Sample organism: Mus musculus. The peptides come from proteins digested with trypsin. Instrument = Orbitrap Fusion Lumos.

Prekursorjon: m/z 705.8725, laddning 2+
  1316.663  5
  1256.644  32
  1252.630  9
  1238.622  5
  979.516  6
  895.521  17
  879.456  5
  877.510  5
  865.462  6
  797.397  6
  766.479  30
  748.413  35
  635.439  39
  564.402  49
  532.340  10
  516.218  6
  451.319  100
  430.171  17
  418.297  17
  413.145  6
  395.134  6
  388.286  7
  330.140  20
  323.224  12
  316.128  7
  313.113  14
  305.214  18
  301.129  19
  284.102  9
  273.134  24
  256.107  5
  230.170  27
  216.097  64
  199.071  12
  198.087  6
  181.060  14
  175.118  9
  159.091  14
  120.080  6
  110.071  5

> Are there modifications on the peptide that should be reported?
Yes (a TMTpro tag on K9).

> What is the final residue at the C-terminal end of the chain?
Residue: lysine (K).

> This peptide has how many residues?
9 residues long.

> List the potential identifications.
SQNWEMAIK[TMTpro]
ID confidence: 99%

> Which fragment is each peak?
159.091: W immonium
198.087: b2-H2O
199.071: b2-NH3
216.097: b2
273.134: int(NW-CO)
301.129: int(NW)
305.214: intact tag
313.113: b3-NH3
316.128: int(WE)
330.140: b3
430.171: int(NWE)
451.319: y1
516.218: b4
564.402: y2
635.439: y3
766.479: y4
877.510: y5-H2O
895.521: y5

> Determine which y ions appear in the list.
y1, y2, y3, y4 and y5.

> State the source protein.
Peptidyl-prolyl cis-trans isomerase D (Ppid, Q9CR16), residues 236 to 244.